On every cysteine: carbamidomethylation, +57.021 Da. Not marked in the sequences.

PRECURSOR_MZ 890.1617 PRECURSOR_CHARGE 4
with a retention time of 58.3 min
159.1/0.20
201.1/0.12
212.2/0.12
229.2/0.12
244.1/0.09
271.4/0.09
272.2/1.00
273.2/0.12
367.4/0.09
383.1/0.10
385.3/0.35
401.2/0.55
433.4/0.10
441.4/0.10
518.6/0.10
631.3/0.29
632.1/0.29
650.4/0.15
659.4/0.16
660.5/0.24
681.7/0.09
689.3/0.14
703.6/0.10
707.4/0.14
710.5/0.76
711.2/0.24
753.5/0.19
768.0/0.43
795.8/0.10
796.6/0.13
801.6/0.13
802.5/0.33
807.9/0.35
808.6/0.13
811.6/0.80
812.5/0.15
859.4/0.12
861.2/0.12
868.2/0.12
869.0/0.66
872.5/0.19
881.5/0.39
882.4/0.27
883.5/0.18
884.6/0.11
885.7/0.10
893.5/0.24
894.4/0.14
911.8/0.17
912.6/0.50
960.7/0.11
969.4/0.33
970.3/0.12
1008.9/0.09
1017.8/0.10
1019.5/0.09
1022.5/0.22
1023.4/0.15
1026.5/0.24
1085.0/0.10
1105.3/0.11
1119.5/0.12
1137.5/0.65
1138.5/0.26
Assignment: EVRPPAGWEDPNGTNNSDSN[+0.9840]GTPQAPRPVDEPR
Confidence in the match: 98%
Precursor mass error: -0.7 ppm | Bond coverage: 16 of 32 | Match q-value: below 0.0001 | Measured neutral mass: 3556.618 Da
Marked peaks:
272.2,y2 +PR
401.2,y3 +E
631.3,y11^2
710.5,y13^2 +GT
768.0,y14^2 +N[+0.9840]
869.0,y16^2 +DS
912.6,y17^2 +S
1026.5,y19^2 +NN
807.9,y23^3
229.2,b2 +EV
385.3,b3 +R
650.4,b6 +PPA
707.4,b7 +G
893.5,b8 +W
1022.5,b9 +E
1137.5,b10 +D
703.6,b13^2 +PNG
868.2,b16^2 +TNN
1019.5,y9-NH3
1119.5,b10-H2O
201.1,a2 or y3^2
159.1,W immonium
894.4,b8 M+1
1023.4,b9 M+1
1138.5,b10 M+1

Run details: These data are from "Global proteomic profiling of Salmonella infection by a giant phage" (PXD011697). Peptides were produced with trypsin as the protease. The experiment used Orbitrap Fusion Lumos as its mass spectrometer. Fragment m/z values are accurate only to about 0.5.